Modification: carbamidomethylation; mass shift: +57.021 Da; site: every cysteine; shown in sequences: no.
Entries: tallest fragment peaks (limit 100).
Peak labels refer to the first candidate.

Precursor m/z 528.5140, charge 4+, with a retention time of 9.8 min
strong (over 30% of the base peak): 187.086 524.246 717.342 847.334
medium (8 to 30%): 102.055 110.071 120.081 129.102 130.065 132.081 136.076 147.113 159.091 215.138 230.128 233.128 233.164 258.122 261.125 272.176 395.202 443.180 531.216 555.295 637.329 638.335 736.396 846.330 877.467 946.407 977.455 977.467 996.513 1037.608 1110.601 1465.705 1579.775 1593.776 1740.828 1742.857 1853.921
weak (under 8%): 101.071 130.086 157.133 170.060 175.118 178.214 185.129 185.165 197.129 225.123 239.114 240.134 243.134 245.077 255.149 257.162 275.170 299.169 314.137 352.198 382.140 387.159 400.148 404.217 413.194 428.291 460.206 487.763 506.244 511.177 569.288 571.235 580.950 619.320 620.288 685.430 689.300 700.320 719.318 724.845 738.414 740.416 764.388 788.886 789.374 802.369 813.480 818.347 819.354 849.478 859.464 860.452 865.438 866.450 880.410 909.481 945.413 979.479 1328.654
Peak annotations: 147.11: y1 | 275.17: y2 | 404.22: y3 | 620.29: y5 | 717.34: y6 | 880.41: y7 | 977.46: y8 | 1328.65: y11 | 1465.71: y12 | 1593.78: y13 | 1740.83: y14 | 580.95: y14+++ | 1853.92: y15 | 258.12: b2 | 129.10: y1-H2O | 130.09: y1-NH3 | 257.16: y2-H2O | 700.32: y6-NH3 | 724.85: y12-NH3++ | 788.89: y13-NH3++ | 230.13: a2 | 314.14: internal PSE | 352.20: internal HLT | 413.19: internal FQH | 443.18: internal PSEE | 571.24: internal PSEEQ | 101.07: imm Q | 102.06: imm E | 110.07: imm H | 120.08: imm F | 136.08: imm Y | 159.09: imm W
Candidate peptides: {"AWLFQHLTHPYPSEEQK": 0.99}
PTMs: none
Chemical formula: C99H139N25O27
Mass error: -0.2 ppm
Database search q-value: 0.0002
Measured neutral mass: 2110.027 Da
Order not shown by the fragments: A1-W2, L7-H9, S13-E14

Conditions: Enzymatic digestion was performed using trypsin. Mass spectrometer: Orbitrap Fusion Lumos.